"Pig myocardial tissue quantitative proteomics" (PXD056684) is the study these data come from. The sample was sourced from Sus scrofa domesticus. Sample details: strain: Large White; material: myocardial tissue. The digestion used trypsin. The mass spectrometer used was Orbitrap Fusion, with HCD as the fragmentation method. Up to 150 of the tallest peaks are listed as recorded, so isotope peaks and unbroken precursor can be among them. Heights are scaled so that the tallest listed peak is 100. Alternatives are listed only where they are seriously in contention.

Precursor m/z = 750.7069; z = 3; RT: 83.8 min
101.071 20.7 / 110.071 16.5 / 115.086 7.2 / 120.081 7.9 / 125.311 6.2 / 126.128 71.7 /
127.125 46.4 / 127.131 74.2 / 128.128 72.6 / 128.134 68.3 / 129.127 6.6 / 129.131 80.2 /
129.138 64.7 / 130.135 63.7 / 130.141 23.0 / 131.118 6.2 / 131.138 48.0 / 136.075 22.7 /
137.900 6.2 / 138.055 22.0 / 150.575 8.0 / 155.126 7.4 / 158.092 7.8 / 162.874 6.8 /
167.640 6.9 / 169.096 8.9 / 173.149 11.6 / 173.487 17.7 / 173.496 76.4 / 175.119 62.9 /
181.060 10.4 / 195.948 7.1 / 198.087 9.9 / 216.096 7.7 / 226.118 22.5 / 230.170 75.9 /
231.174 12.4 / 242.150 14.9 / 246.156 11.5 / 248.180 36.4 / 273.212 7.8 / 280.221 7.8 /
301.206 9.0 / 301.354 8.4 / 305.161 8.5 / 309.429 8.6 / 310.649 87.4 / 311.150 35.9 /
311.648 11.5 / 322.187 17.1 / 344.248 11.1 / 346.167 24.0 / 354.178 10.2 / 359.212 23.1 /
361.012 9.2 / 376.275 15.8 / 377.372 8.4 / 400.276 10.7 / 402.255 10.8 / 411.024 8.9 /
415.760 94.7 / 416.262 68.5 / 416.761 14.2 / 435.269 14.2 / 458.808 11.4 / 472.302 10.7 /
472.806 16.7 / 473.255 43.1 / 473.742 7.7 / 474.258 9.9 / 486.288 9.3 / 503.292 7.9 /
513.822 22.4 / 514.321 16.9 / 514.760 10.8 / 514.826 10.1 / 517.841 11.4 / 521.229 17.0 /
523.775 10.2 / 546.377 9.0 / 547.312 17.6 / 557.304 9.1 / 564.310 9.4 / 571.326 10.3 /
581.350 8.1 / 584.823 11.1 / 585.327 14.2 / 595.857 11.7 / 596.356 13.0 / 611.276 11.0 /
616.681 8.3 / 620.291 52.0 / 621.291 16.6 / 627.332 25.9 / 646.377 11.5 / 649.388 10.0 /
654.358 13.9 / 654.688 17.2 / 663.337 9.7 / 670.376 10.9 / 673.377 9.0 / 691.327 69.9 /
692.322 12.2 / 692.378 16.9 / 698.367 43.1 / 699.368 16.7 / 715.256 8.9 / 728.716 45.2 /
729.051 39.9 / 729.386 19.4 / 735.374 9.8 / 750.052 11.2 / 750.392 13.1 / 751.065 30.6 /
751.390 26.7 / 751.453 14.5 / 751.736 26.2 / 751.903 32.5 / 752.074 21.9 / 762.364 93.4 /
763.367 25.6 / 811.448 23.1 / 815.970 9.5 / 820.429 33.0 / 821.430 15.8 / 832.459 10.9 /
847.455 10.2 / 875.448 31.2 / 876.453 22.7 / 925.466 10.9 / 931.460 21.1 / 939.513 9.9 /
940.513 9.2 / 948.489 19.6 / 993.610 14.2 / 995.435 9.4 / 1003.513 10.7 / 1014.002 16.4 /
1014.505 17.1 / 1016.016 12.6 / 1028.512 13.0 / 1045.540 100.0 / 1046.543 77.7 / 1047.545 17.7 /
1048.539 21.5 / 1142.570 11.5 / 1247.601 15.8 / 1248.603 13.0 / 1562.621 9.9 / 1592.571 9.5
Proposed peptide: (tmt)-ENM(ox)AALQSDPQQQELFR
Confidence in the match: firm
PTMs: a TMT 6/10/11-plex tag on the N-terminus and oxidation on M3 | Calculated mass: 2249.0949 Da | Precursor mass error: +1.7 ppm | Intensity explained: 53% | Protein: Very long-chain specific acyl-CoA dehydrogenase, mitochondrial (ACADVL, A0A0B8RTA8) | Residues: 613-629 | Species: Sus scrofa | Order taken from the database: S8-D9
Explained peaks: Imm-Q at 101.071, Imm-F at 120.081, tag reporter at 126.128, tag reporter at 127.125, tag reporter at 127.131, tag reporter at 128.128, tag reporter at 128.134, tag reporter at 129.127, tag reporter at 129.131, tag reporter at 129.138, tag reporter at 130.135, tag reporter at 130.141, tag reporter at 131.138, y1-NH3 at 158.092, y1 at 175.119, intact tag at 230.170, intact tag 13C at 231.174, y2-NH3 at 305.161, y2 at 322.187, int. PQQ at 354.178, b1 at 359.212, y3 at 435.269, b2 at 473.255, b2 13C at 474.258, y8-NH3^2 at 514.760, y4 at 564.310, int. PQQQE at 611.276, b3 at 620.291, b3 13C at 621.291, b4-CH4SO at 627.332, a4 at 663.337, b4 at 691.327, y5 at 692.378, b5-CH4SO at 698.367, b5-CH4SO 13C at 699.368, b5 at 762.364, b5 13C at 763.367, b6-CH4SO at 811.448, y6 at 820.429, y6 13C at 821.430, a6 at 847.455, b6 at 875.448, b6 13C at 876.453, y7-NH3 at 931.460, b7-CH4SO at 939.513, b7-CH4SO 13C at 940.513, y7 at 948.489, b7 at 1003.513, y8-NH3 at 1028.512, y8 at 1045.540, y8 13C at 1046.543, y8 13C2 at 1047.545, y8 13C3 at 1048.539, y10 at 1247.601, y10 13C at 1248.603